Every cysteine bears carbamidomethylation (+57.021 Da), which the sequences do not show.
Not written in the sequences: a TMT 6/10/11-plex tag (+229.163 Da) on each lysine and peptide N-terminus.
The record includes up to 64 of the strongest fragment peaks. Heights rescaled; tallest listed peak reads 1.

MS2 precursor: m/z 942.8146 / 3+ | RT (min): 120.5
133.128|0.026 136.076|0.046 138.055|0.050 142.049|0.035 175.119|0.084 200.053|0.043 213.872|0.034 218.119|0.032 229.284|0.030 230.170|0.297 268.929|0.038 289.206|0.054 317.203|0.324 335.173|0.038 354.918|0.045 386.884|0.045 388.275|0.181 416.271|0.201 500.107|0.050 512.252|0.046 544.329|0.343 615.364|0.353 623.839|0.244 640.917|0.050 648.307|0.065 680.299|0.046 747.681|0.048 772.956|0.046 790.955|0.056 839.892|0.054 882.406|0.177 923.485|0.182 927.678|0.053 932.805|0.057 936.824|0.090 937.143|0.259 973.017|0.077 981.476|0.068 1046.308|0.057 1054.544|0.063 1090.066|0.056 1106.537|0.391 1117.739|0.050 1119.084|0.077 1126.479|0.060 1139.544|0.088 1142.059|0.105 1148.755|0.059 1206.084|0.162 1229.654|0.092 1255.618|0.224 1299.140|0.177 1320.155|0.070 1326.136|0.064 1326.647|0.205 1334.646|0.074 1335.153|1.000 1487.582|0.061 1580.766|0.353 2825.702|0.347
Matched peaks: 175.12 (y1 +R), 648.31 (y8), 882.41 (y10 +YA), 981.48 (y11 +V), 1139.54 (y13 +AS), 1580.77 (y18), 1106.54 (y24(2+)), 1142.06 (y25(2+) +A), 1206.08 (y26(2+) +Q), 1255.62 (y27(2+) +V), 317.20 (b1 +S), 416.27 (b2 +V), 544.33 (b3 +Q), 615.36 (b4 +A), 623.84 (b10(2+)), 923.49 (b17(2+)), 973.02 (b18(2+) +V), 1054.54 (b19(2+) +Y), 1090.07 (b20(2+) +A), 1326.65 (b27(2+)), 1229.65 (b10-17), 289.21 (a1), 388.28 (a2), 937.14 (prec-17(3+)), 136.08 (imm Y), 230.17 (tag ion)
Peptide candidates: {"SVQAPSYGARPVSSAASVYAGAGGSGSR": 0.90}
Modifications: only the fixed ones
Chemical formula: C117[13C]4H193N36[15N]O41
Monoisotopic mass: 2825.4259 Da
Mass error: -1.4 ppm
Bonds covered: 11 of 27
Peptide ends: one end was not made by the enzyme

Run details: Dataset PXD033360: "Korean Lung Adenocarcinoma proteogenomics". Sample origin: Homo sapiens. Conditions of this sample: material: lung tissue; clinical group: never-smoker lung adenocarcinoma without EGFR or ALK alteration; extract: tryptic peptides, high-pH reversed-phase fraction, global proteome; fraction: 14. Proteins were cut into peptides with trypsin. The fragmentation method was HCD, and the measurements were made on Q Exactive.